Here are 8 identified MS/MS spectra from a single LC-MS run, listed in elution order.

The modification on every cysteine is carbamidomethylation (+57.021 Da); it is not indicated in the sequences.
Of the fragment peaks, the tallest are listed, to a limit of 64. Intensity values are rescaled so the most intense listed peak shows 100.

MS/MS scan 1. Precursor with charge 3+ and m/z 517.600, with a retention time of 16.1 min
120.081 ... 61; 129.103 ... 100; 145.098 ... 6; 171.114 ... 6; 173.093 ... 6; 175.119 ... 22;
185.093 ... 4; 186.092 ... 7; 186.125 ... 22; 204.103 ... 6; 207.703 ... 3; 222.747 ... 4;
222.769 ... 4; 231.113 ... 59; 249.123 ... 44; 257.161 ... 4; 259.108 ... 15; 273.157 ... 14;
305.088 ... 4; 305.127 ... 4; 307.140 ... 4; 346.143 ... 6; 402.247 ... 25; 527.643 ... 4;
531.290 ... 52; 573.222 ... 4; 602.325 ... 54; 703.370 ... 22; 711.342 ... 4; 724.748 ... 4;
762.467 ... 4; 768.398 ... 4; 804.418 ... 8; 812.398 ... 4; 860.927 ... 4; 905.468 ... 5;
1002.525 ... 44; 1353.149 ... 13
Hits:
#1 EFSGKPTTTAEQVR, 99%
Modifications: none
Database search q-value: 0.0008
Order not shown by the fragments: E1-K5, Q12-V13
Assigned peaks:
| m/z | ion |
|---|---|
| 120.081 | immonium F |
| 145.098 | int(TA-28) |
| 173.093 | int(TA) |
| 175.119 | y1 |
| 186.125 | int(GK) |
| 249.123 | a2 |
| 257.161 | y2-17 |
| 259.108 | b2-18 |
| 273.157 | int(SGK) |
| 346.143 | b3-18 |
| 402.247 | y3 |
| 531.290 | y4 |
| 602.325 | y5 |
| 703.370 | y6 |
| 804.418 | y7 |
| 905.468 | y8 |
| 1002.525 | y9 |

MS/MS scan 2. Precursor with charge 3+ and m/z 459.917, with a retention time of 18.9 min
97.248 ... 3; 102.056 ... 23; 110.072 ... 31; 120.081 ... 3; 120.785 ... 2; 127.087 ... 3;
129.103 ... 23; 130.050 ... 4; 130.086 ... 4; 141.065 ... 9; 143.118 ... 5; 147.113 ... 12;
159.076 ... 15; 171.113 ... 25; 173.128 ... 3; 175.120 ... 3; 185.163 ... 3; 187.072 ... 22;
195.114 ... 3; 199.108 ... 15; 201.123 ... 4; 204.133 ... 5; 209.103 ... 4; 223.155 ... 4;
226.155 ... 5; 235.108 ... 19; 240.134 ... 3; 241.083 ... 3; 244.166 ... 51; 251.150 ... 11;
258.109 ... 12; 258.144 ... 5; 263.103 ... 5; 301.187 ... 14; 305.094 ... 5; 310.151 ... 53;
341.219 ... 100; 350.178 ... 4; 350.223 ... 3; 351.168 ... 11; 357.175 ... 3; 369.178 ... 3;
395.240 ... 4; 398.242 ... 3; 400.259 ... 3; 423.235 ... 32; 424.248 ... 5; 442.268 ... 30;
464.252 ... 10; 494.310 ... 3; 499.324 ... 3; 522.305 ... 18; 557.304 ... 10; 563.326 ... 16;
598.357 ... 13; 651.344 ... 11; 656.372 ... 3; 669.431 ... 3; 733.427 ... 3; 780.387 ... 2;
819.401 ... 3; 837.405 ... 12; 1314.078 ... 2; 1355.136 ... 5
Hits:
#1 TAHLVEEGVTPPK, 99%
Modifications: none
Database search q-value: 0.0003
Order not shown by the fragments: T1-H3
Assigned peaks:
| m/z | ion |
|---|---|
| 102.056 | immonium E |
| 110.072 | immonium H |
| 129.103 | y1-18 |
| 130.086 | y1-17 |
| 147.113 | y1 |
| 159.076 | int(EG-28) |
| 171.113 | y3^2 |
| 173.128 | int(VT-28) |
| 187.072 | int(EG) |
| 195.114 | int(PP) |
| 199.108 | int(TP) |
| 201.123 | int(VT) |
| 209.103 | int(AH) |
| 223.155 | int(HL-28) |
| 226.155 | y2-18 |
| 240.134 | int(GVT-18) |
| 244.166 | y2 |
| 251.150 | int(HL) |
| 258.144 | int(GVT) |
| 310.151 | b3 |
| 341.219 | y3 |
| 395.240 | a4 |
| 423.235 | b4 |
| 442.268 | y4 |
| 494.310 | a5 |
| 522.305 | b5 |
| 598.357 | y6 |
| 651.344 | b6 |
| 780.387 | b7 |
| 819.401 | b8-18 |
| 837.405 | b8 |

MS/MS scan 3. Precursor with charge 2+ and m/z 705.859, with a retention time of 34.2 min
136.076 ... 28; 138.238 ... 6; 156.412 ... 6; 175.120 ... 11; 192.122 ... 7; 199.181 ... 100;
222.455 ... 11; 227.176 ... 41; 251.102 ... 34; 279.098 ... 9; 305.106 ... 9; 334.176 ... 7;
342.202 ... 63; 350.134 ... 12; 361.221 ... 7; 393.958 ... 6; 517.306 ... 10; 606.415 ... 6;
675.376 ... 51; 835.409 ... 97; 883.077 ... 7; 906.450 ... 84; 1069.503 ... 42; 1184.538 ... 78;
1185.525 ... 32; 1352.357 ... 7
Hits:
#1 LLDYACGTGVVSR, 99%
Modifications: only the fixed ones
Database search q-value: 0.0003
Order not shown by the fragments: G7-T8, G9-V10, V11-S12
Assigned peaks:
| m/z | ion |
|---|---|
| 136.076 | immonium Y |
| 175.120 | y1 |
| 199.181 | a2 |
| 227.176 | b2 |
| 251.102 | int(DY-28) |
| 279.098 | int(DY) |
| 342.202 | b3 |
| 350.134 | int(DYA) |
| 361.221 | y3 |
| 517.306 | y5 |
| 675.376 | y7 |
| 835.409 | y8 |
| 906.450 | y9 |
| 1069.503 | y10 |
| 1184.538 | y11 |

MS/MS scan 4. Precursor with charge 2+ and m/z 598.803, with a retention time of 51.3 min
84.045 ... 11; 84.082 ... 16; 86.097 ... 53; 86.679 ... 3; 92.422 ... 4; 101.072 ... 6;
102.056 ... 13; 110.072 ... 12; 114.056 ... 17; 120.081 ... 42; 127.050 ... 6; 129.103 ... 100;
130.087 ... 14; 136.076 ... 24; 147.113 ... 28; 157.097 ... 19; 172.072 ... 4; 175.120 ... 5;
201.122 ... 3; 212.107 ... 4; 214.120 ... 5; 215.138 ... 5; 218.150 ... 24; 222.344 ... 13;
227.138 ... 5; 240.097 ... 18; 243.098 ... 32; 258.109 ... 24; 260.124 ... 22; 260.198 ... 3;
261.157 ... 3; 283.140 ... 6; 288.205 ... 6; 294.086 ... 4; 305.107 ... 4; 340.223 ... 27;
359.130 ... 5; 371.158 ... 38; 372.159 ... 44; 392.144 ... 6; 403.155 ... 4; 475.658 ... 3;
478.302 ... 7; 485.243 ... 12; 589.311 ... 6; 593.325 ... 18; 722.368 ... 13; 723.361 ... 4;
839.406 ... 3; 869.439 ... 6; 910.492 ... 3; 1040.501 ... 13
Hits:
#1 GVGNFEDFLAK, 99%
Modifications: none
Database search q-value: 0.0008
Order not shown by the fragments: G1-V2, F8-L9
Assigned peaks:
| m/z | ion |
|---|---|
| 84.045 | immonium E-18 |
| 84.082 | immonium K-17 |
| 86.097 | immonium L/I |
| 102.056 | immonium E |
| 120.081 | immonium F |
| 129.103 | a2 |
| 130.087 | y1-17 |
| 147.113 | y1 |
| 157.097 | b2 |
| 172.072 | int(GN) |
| 201.122 | y2-17 |
| 214.120 | b3 |
| 218.150 | y2 |
| 261.157 | int(FL) |
| 392.144 | int(FED) |
| 478.302 | y4 |
| 593.325 | y5 |
| 722.368 | y6 |
| 869.439 | y7 |
| 1040.501 | y9 |

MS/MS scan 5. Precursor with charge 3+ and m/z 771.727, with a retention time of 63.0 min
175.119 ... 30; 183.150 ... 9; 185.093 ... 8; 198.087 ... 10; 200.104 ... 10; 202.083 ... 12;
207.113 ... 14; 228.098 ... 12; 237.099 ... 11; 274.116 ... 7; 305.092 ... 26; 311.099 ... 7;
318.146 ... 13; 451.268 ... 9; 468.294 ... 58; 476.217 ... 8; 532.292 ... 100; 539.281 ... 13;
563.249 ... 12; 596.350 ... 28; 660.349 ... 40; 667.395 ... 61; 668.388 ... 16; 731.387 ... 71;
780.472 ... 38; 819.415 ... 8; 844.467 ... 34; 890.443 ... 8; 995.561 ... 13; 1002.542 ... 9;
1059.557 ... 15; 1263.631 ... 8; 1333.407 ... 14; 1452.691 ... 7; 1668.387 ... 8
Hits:
#1 GTSFTSPSLATGFGSALAQPIM(+15.99)R, 90%
Modifications: oxidation on M22
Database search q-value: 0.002
Order not shown by the fragments: G1-F13, S15-A16, P20-M22
Assigned peaks:
| m/z | ion |
|---|---|
| 175.119 | y1 |
| 185.093 | int(SP) |
| 200.104 | int(AQ) |
| 228.098 | b3-18 |
| 468.294 | y4-64 |
| 476.217 | b5-18 |
| 532.292 | y4 |
| 563.249 | b6-18 |
| 596.350 | y5-64 |
| 660.349 | y5 |
| 731.387 | y6 |
| 780.472 | y7-64 |
| 844.467 | y7 |
| 995.561 | y10-64 |
| 1002.542 | y9 |
| 1059.557 | y10 |

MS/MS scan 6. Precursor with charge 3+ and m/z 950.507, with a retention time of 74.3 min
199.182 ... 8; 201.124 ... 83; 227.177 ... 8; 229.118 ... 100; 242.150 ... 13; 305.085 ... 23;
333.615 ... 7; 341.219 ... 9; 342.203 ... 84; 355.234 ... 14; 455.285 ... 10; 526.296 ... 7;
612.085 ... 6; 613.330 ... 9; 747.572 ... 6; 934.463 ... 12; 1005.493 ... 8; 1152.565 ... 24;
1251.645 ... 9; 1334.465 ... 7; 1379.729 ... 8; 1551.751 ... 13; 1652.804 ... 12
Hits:
#1 DIILQVVSSEITGDKVFASAYSHELK, 90%
Modifications: none
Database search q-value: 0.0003
Order not shown by the fragments: D1-I2, Q5-I11, G13-D14, S19-Y21, H23-K26
Assigned peaks:
| m/z | ion |
|---|---|
| 199.182 | int(II-28) |
| 201.124 | a2 |
| 227.177 | int(II) |
| 229.118 | b2 |
| 242.150 | int(LQ) |
| 341.219 | int(LQV) |
| 342.203 | b3 |
| 355.234 | int(ILQ) |
| 455.285 | b4 |
| 526.296 | y4 |
| 613.330 | y5 |
| 934.463 | y8 |
| 1005.493 | y9 |
| 1152.565 | y10 |
| 1251.645 | y11 |
| 1379.729 | y12 |
| 1551.751 | y14 |
| 1652.804 | y15 |

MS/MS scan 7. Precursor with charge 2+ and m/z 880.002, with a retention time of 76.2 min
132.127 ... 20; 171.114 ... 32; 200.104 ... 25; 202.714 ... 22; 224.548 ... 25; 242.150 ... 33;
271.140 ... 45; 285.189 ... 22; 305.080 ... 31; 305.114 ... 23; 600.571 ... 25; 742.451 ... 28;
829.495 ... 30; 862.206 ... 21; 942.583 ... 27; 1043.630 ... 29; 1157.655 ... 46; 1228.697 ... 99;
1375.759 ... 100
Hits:
#1 IGAAAFANTLSPLIFPR, 99%
Modifications: none
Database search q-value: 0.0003
Order not shown by the fragments: I1-G2, P12-R17
Assigned peaks:
| m/z | ion |
|---|---|
| 171.114 | b2 |
| 200.104 | int(GAA) |
| 242.150 | b3 |
| 271.140 | int(GAAA) |
| 742.451 | y6 |
| 829.495 | y7 |
| 942.583 | y8 |
| 1043.630 | y9 |
| 1157.655 | y10 |
| 1228.697 | y11 |
| 1375.759 | y12 |

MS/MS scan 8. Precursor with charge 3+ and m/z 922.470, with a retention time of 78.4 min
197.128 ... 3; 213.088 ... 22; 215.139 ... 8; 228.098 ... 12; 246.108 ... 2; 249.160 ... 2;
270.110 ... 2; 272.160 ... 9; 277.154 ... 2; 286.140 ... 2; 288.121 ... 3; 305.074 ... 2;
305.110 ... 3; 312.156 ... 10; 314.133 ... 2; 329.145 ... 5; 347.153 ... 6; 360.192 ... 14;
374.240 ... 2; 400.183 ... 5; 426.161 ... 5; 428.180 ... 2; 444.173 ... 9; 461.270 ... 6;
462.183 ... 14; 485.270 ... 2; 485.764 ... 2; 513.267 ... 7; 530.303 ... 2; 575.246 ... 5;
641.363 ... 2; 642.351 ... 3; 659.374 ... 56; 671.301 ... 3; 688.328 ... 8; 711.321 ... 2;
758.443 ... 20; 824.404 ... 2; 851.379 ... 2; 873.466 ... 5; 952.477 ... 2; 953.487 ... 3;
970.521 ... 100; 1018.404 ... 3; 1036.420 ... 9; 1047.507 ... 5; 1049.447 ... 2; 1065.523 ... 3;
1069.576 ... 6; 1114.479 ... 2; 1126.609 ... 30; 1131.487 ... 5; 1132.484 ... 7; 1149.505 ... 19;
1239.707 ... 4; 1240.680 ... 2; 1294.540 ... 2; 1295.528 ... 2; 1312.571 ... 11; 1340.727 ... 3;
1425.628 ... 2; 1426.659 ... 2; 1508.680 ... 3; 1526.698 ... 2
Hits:
#1 SSATDPESNFIYLTIGVPDVPTSNLK, 99%
Modifications: none
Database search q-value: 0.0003
Order not shown by the fragments: S1-A3, P6-F10, G16-V17, P21-T22, N24-K26
Assigned peaks:
| m/z | ion |
|---|---|
| 197.128 | int(VP) |
| 213.088 | int(DP) |
| 215.139 | int(LT) |
| 228.098 | b3-18 |
| 246.108 | b3 |
| 249.160 | int(IY-28) |
| 270.110 | int(ATD-18) |
| 272.160 | int(TIG) |
| 277.154 | int(IY) |
| 286.140 | int(PTS) |
| 288.121 | int(ATD) |
| 312.156 | int(VPD) |
| 314.133 | int(TDP) |
| 329.145 | b4-18 |
| 347.153 | b4 |
| 374.240 | y3 |
| 400.183 | int(PTSN) |
| 428.180 | int(PESN) |
| 444.173 | b5-18 |
| 461.270 | y4 |
| 462.183 | b5 |
| 485.764 | y9^2 |
| 513.267 | int(PTSNL) |
| 575.246 | int(PESNF) |
| 641.363 | y6-18 |
| 642.351 | y6-17 |
| 659.374 | y6 |
| 688.328 | int(PESNFI) |
| 758.443 | y7 |
| 873.466 | y8 |
| 953.487 | y9-17 |
| 970.521 | y9 |
| 1018.404 | b10-18 |
| 1036.420 | b10 |
| 1126.609 | y11 |
| 1131.487 | b11-18 |
| 1132.484 | b11-17 |
| 1149.505 | b11 |
| 1312.571 | b12 |
| 1340.727 | y13 |
| 1508.680 | b14-18 |
| 1526.698 | b14 |

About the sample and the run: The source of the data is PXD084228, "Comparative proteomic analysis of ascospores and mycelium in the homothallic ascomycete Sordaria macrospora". Sample from Sordaria macrospora. Sample details: genotype: wild type; medium: SWG medium. Protein cleavage by trypsin. Spectra were recorded on Q Exactive HF using HCD fragmentation.